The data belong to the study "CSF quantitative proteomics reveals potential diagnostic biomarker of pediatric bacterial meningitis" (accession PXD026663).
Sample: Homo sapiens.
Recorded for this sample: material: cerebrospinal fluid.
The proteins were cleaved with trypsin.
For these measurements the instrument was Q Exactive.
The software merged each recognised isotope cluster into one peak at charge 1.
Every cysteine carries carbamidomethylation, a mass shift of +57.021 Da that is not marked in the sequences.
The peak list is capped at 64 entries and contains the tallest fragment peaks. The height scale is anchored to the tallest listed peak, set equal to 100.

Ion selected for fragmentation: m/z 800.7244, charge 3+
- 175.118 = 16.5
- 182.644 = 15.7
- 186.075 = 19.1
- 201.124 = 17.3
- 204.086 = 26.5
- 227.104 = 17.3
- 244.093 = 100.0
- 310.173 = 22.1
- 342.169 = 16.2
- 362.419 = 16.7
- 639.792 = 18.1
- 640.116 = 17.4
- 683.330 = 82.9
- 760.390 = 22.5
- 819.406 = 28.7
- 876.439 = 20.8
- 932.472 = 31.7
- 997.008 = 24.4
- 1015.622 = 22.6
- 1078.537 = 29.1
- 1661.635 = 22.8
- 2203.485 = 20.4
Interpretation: DQYELLCLDNTRKPVDEYK isolated at M+1
Assignment confidence: highly likely
Modified residues: only the fixed ones | Molecular formula: C104H163N27O36S | Share of listed intensity explained: 39% | Organism: Homo sapiens | Neutral mass: 2399.151 Da (M+1 peak)
Identified fragments:
y2 310.173
y13^2 819.406
y15^2 932.472
y16^2 997.008
y17^2 1078.537
b2 244.093